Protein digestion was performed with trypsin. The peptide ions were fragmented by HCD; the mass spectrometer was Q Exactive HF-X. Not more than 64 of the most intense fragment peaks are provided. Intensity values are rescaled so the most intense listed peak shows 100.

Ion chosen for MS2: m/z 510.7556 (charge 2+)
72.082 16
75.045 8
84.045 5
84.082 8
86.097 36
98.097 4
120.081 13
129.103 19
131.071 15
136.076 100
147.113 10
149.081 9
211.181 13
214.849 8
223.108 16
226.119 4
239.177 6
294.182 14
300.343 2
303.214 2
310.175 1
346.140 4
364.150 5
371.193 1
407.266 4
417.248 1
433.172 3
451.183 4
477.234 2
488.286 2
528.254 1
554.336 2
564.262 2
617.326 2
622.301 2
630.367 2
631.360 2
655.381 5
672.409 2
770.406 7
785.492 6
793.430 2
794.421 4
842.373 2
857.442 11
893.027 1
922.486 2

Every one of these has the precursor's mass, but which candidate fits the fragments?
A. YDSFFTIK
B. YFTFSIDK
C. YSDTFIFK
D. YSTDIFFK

Select C (YSDTFIFK). Count the b and y ions that match: 3 for A, 2 for B, 7 for C and 5 for D.

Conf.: 99%
Peak annotations:
ion	m/z
imm K-NH3	84.082
imm L/I	86.097
imm F	120.081
y1-H2O	129.103
imm Y	136.076
y1	147.113
a2	223.108
y2	294.182
int(DTF-H2O)	346.140
int(DTF)	364.150
y3	407.266
int(SDTF)	451.183
int(DTFI)	477.234
y4	554.336
y5	655.381
y6	770.406
y7	857.442